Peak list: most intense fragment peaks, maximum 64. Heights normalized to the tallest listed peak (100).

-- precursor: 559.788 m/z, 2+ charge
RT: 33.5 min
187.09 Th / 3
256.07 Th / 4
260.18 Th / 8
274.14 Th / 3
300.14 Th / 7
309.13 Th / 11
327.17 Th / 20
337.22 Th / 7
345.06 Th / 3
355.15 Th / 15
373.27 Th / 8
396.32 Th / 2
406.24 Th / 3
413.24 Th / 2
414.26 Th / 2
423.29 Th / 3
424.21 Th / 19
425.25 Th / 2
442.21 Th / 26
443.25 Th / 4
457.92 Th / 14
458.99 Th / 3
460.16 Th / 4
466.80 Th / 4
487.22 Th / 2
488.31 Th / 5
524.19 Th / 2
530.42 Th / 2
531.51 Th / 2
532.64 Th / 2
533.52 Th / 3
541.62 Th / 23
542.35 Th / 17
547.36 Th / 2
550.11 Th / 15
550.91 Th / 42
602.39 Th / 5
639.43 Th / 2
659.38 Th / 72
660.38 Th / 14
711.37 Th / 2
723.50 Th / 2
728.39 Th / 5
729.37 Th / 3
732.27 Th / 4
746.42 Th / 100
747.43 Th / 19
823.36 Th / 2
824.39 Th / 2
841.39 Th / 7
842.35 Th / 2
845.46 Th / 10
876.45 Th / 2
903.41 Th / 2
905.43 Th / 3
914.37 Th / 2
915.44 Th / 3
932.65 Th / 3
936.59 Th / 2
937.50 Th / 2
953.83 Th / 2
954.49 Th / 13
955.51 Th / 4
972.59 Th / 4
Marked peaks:
260.18 → y2
488.31 → y4
602.39 → y5
659.38 → y6
746.42 → y7
845.46 → y8
423.29 → y8^2
932.65 → y9
466.80 → y9^2
187.09 → b2
274.14 → b3
460.16 → b5
915.44 → y9-17
457.92 → y9-18^2
256.07 → b3-18
355.15 → b4-18
442.21 → b5-18
841.39 → b9-18
954.49 → b10-18
373.27 → y3 or b4
550.91 → precursor-18^2
443.25 → b5-18+i
660.38 → y6+i
747.43 → y7+i
ID: EGSVSGNDILK
Confidence: confident, 99%
PTMs: none
Formula: C46H79N13O19
Calculated mass: 1117.5615 Da
Matched intensity: 66%
Cleavages seen: 7 of 10
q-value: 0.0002
From protein: Xanthine phosphoribosyltransferase (xpt, Q185K4)
Neutral mass: 1117.561 Da
Order not fixed by the main ion series: E1-G2, D8-I9, L10-K11

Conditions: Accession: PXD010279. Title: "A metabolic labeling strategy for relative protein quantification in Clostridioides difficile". The sample was prepared from Clostridioides difficile 630. Sample details: strain: 630Δerm; material: cells; extract: cytosolic protein fraction; medium: brain heart infusion (BHI) complex medium; time: late exponential phase; internal standard: 15N-labelled cells grown on 15N-CDCM. The proteins were cleaved with trypsin. Peptides were fragmented with CID and the spectra were recorded on LTQ Orbitrap Velos. Low-resolution MS/MS; allow 0.5 m/z on fragment masses.